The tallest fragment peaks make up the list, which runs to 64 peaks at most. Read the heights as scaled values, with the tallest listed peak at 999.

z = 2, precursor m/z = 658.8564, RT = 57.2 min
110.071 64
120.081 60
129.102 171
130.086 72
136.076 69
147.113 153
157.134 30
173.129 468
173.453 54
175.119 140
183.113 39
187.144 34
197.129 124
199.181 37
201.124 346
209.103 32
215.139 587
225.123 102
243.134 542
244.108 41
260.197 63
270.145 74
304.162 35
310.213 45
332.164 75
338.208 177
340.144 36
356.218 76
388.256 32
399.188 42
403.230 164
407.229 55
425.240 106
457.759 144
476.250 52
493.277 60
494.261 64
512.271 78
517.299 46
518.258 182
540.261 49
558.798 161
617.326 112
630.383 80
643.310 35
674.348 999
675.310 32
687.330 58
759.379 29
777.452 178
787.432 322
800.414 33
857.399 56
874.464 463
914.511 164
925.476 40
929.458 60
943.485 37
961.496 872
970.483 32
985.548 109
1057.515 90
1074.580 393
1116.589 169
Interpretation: TVMAHFLEQIK, probability 0.99
Mods: none
Elemental formula: C60H97N15O16S
Calculated mass: 1315.6958 Da
Share of listed intensity explained: 34%
Cleavages seen: 9 of 10
Protein's organism: Sulfurospirillum multivorans
Observed mass: 1315.698 Da
Fragment ions:
imm H 110.071
imm F 120.081
y1-H2O 129.102
y1-NH3 130.086
y1 147.113
a2 173.129
b2-H2O 183.113
b2 201.124
y2 260.197
b3 332.164
int MAH 340.144
y3 388.256
y7++ 457.759
y8++ 493.277
y4 517.299
int FLEQ 518.258
b5 540.261
y9++ 558.798
y5 630.383
b6 687.330
y6 777.452
b7 800.414
y7 914.511
b8 929.458
y8 985.548
b9 1057.515
y9 1116.589

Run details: The study covers Sulfurospirillum multivorans and Sulfurospirillum cavolei NBRC 109482. Recorded for this sample: material: cells; extract: crude extract, short SDS gel cleanup. The digesting enzyme was trypsin. Fragment spectra were generated by HCD and measured on Orbitrap Fusion.